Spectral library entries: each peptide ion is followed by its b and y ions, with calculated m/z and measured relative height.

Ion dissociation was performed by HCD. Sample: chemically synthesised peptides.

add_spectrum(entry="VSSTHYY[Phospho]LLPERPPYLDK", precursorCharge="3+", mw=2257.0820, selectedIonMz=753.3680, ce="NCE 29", peakList={147.113: (58, "y1"), 187.108: (20, "b2"), 262.140: (51, "y2"), 375.224: (13, "y3"), 444.751: (10, "y7++"), 459.673: (12, "b7++"), 512.246: (16, "b5"), 516.215: (7, "b8++"), 557.798: (100, "y9++"), 572.757: (6, "b9++"), 614.340: (11, "y10++"), 675.310: (16, "b6"), 732.393: (31, "y6"), 763.856: (26, "b12++"), 792.397: (23, "y12++"), 873.929: (49, "y13++"), 888.494: (8, "y7"), 918.339: (24, "b7"), 942.458: (64, "y14++"), 992.982: (11, "y15++"), 998.982: (43, "b16++"), 1017.536: (9, "y8"), 1031.423: (61, "b8"), 1036.498: (37, "y16++"), 1056.495: (60, "b17++"), 1080.014: (16, "y17++"), 1114.589: (98, "y9"), 1144.507: (57, "b9"), 1227.673: (7, "y10")})

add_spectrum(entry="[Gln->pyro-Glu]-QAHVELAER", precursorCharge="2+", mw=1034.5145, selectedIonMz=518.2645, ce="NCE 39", peakList={175.119: (33, "y1"), 183.076: (1, "b2"), 304.162: (3, "y2"), 320.135: (100, "b3"), 375.199: (15, "y3"), 419.204: (17, "b4"), 427.230: (14, "y7++"), 488.283: (33, "y4"), 548.246: (18, "b5"), 617.325: (75, "y5"), 661.330: (5, "b6"), 716.394: (64, "y6"), 732.367: (2, "b7"), 853.453: (2, "y7"), 861.410: (2, "b8")})

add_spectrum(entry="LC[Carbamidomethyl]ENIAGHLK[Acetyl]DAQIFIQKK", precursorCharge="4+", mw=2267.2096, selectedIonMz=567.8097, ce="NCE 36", peakList={147.113: (20, "y1"), 274.122: (41, "b2"), 275.208: (40, "y2"), 332.213: (11, "y5++"), 388.755: (3, "y6++"), 403.165: (3, "b3"), 403.266: (30, "y3"), 516.350: (62, "y4"), 517.208: (24, "b4"), 630.292: (11, "b5"), 647.316: (18, "b11++"), 663.419: (100, "y5"), 665.344: (5, "b17+++"), 682.835: (4, "b12++"), 687.411: (3, "y11++"), 755.941: (11, "y12++"), 776.503: (46, "y6"), 784.451: (19, "y13++"), 819.970: (42, "y14++"), 876.512: (9, "y15++"), 895.409: (5, "b8"), 904.561: (10, "y7"), 933.533: (19, "y16++"), 975.599: (10, "y8"), 1090.625: (19, "y9"), 1260.731: (17, "y10"), 1364.663: (6, "b12"), 1373.815: (10, "y11")})

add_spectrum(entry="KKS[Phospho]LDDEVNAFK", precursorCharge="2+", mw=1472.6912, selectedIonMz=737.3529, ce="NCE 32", peakList={147.113: (53, "y1"), 257.197: (100, "b2"), 294.181: (74, "y2"), 365.218: (30, "y3"), 479.261: (40, "y4"), 555.247: (17, "b9++"), 578.330: (22, "y5"), 590.766: (16, "b10++"), 652.307: (14, "b5"), 664.300: (5, "b11++"), 673.305: (14, "y11++"), 707.372: (19, "y6"), 767.333: (9, "b6"), 822.399: (35, "y7"), 896.376: (8, "b7"), 937.426: (34, "y8"), 995.445: (10, "b8"), 1050.510: (49, "y9"), 1109.487: (5, "b9"), 1180.525: (17, "b10"), 1217.509: (27, "y10"), 1327.593: (7, "b11"), 1345.604: (10, "y11")})

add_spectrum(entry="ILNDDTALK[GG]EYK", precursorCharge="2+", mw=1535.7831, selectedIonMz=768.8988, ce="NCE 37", peakList={147.113: (35, "y1"), 227.175: (47, "b2"), 310.176: (47, "y2"), 341.218: (9, "b3"), 439.219: (33, "y3"), 681.357: (100, "y4"), 794.441: (61, "y5"), 865.478: (45, "y6"), 966.525: (49, "y7"), 1081.552: (34, "y8"), 1196.579: (39, "y9"), 1310.622: (42, "y10"), 1423.706: (9, "y11")})

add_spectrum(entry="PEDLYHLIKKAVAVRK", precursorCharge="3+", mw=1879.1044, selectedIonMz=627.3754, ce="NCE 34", peakList={147.113: (97, "y1"), 227.103: (64, "b2"), 303.214: (8, "y2"), 342.130: (74, "b3"), 378.172: (38, "b6++"), 386.264: (11, "y7++"), 434.714: (27, "b7++"), 450.311: (21, "y8++"), 455.214: (24, "b4"), 473.319: (100, "y4"), 555.303: (14, "b9++"), 572.388: (36, "y5"), 619.351: (28, "b10++"), 631.925: (36, "y11++"), 643.425: (95, "y6"), 654.869: (13, "b11++"), 704.403: (9, "b12++"), 713.456: (20, "y12++"), 771.520: (81, "y7"), 827.512: (48, "y14++"), 892.033: (41, "y15++"), 899.615: (40, "y8"), 981.504: (16, "b8")})

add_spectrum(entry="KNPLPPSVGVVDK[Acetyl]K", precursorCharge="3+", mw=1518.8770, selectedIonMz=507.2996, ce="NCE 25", peakList={147.113: (3, "y1"), 266.160: (4, "y4++"), 275.671: (8, "b5++"), 315.695: (5, "y5++"), 317.218: (17, "y2"), 324.197: (5, "b6++"), 344.205: (5, "y6++"), 367.713: (5, "b7++"), 393.740: (10, "y7++"), 417.248: (2, "b8++"), 432.245: (20, "y3"), 437.256: (7, "y8++"), 445.758: (17, "b9++"), 453.282: (33, "b4"), 485.782: (5, "y9++"), 495.293: (9, "b10++"), 531.314: (63, "y4"), 534.308: (26, "y10++"), 544.827: (3, "b11++"), 550.335: (14, "b5"), 602.340: (3, "b12++"), 630.382: (22, "y5"), 687.404: (100, "y6"), 734.420: (39, "b7"), 786.472: (11, "y7"), 833.488: (12, "b8"), 873.504: (12, "y8"), 890.509: (25, "b9"), 970.557: (7, "y9"), 989.578: (4, "b10")})

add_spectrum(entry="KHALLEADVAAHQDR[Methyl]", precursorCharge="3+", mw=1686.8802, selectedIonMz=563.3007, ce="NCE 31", peakList={189.135: (43, "y1"), 266.161: (20, "b2"), 285.143: (39, "y4++"), 320.662: (22, "y5++"), 356.180: (28, "y6++"), 405.714: (46, "y7++"), 432.220: (40, "y3"), 439.740: (24, "b8++"), 463.228: (7, "y8++"), 489.274: (10, "b9++"), 498.746: (10, "y9++"), 569.279: (63, "y4"), 619.810: (29, "y11++"), 640.316: (67, "y5"), 676.352: (34, "y12++"), 711.353: (100, "y6"), 711.870: (61, "y13++"), 750.384: (24, "b14++"), 780.400: (24, "y14++"), 878.473: (35, "b8"), 925.449: (21, "y8"), 996.486: (23, "y9"), 1125.528: (7, "y10")})

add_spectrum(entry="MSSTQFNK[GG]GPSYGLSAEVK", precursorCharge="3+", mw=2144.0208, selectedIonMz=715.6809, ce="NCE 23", peakList={147.113: (9, "y1"), 219.080: (49, "b2"), 246.181: (21, "y2"), 306.112: (5, "b3"), 407.159: (12, "b4"), 446.261: (8, "y4"), 519.737: (8, "b8++"), 525.777: (88, "y10++"), 533.293: (27, "y5"), 535.218: (19, "b5"), 548.248: (6, "b9++"), 554.288: (39, "y11++"), 596.774: (5, "b10++"), 640.290: (11, "b11++"), 646.377: (16, "y6"), 675.357: (34, "y12++"), 682.286: (20, "b6"), 703.398: (84, "y7"), 721.822: (5, "b12++"), 732.378: (36, "y13++"), 796.329: (11, "b7"), 805.912: (69, "y14++"), 866.462: (49, "y8"), 869.942: (27, "y15++"), 920.465: (41, "y16++"), 953.494: (22, "y9"), 963.981: (85, "y17++"), 1007.497: (100, "y18++"), 1038.467: (16, "b8"), 1050.547: (66, "y10"), 1095.489: (29, "b9"), 1107.568: (61, "y11")})

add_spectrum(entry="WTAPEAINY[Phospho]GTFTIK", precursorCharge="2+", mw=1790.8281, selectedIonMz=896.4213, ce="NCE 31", peakList={147.113: (11, "y1"), 260.197: (7, "y2"), 288.134: (11, "b2"), 361.245: (8, "y3"), 508.313: (6, "y4"), 656.304: (2, "b6"), 666.382: (16, "y6"), 717.339: (100, "y12++"), 752.858: (25, "y13++"), 909.412: (11, "y7"), 1023.455: (50, "y8"), 1136.539: (34, "y9"), 1207.576: (29, "y10"), 1336.618: (10, "y11"), 1433.671: (47, "y12"), 1504.708: (8, "y13"), 1605.756: (2, "y14")})

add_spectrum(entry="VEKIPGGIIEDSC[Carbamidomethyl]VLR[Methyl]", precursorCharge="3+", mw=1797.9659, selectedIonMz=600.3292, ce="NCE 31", peakList={189.135: (19, "y1"), 229.118: (10, "b2"), 281.163: (4, "y4++"), 302.219: (15, "y2"), 324.679: (2, "y5++"), 341.200: (6, "b7++"), 357.213: (6, "b3"), 382.192: (5, "y6++"), 397.742: (13, "b8++"), 401.287: (16, "y3"), 454.284: (6, "b9++"), 470.297: (25, "b4"), 503.255: (4, "y8++"), 561.318: (18, "y4"), 648.350: (43, "y5"), 665.345: (12, "y12++"), 681.393: (33, "b7"), 763.377: (82, "y6"), 785.935: (5, "y14++"), 794.477: (60, "b8"), 850.456: (4, "y15++"), 892.419: (100, "y7"), 907.561: (5, "b9"), 1005.503: (29, "y8"), 1329.683: (4, "y12")})

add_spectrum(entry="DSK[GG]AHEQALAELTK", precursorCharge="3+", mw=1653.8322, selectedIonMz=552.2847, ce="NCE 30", peakList={147.113: (44, "y1"), 203.066: (15, "b2"), 248.160: (33, "y2"), 337.708: (8, "y6++"), 361.245: (19, "y3"), 445.204: (19, "b3"), 490.287: (22, "y4"), 491.223: (14, "b8++"), 561.324: (75, "y5"), 570.306: (42, "y10++"), 583.283: (9, "b10++"), 605.825: (100, "y11++"), 647.805: (10, "b11++"), 653.300: (13, "b5"), 674.408: (48, "y6"), 726.894: (93, "y12++"), 745.445: (55, "y7"), 770.410: (21, "y13++"), 873.504: (22, "y8"), 981.438: (11, "b8"), 1002.547: (27, "y9"), 1139.605: (9, "y10")})

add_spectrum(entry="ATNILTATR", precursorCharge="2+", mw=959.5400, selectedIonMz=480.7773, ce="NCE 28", peakList={173.092: (10, "b2"), 175.119: (3, "y1"), 276.167: (3, "y2"), 287.135: (23, "b3"), 347.204: (9, "y3"), 400.219: (12, "b4"), 445.259: (1, "y8++"), 448.251: (50, "y4"), 513.303: (2, "b5"), 561.336: (100, "y5"), 674.420: (24, "y6"), 788.462: (37, "y7")})